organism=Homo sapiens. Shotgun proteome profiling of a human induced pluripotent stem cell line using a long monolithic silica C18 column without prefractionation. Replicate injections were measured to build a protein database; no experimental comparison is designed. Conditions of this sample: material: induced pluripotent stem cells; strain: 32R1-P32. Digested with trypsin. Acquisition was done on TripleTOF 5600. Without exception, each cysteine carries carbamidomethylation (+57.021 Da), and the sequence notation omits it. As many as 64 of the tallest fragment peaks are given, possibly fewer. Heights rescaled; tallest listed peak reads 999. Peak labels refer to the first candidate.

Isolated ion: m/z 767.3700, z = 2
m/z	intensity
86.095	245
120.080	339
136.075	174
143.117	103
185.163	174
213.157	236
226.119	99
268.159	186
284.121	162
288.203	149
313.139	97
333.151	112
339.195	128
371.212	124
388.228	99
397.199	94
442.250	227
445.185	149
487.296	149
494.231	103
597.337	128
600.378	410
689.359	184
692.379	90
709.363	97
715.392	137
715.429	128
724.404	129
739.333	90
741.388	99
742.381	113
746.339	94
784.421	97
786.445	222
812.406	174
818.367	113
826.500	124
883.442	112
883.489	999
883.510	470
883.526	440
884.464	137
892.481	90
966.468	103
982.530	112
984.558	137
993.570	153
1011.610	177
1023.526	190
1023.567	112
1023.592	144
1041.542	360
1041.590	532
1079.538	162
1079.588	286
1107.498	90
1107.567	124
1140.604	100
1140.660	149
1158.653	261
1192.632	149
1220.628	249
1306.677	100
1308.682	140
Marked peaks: 1220.628 -> y10 | 812.406 -> b7 | 883.442 -> b8 +A | 982.530 -> b9 +V | 784.421 -> a7 | 86.095 -> immonium L/I
Ranking:
* TPDELQKAVEEM[Oxidation]K, probability 55%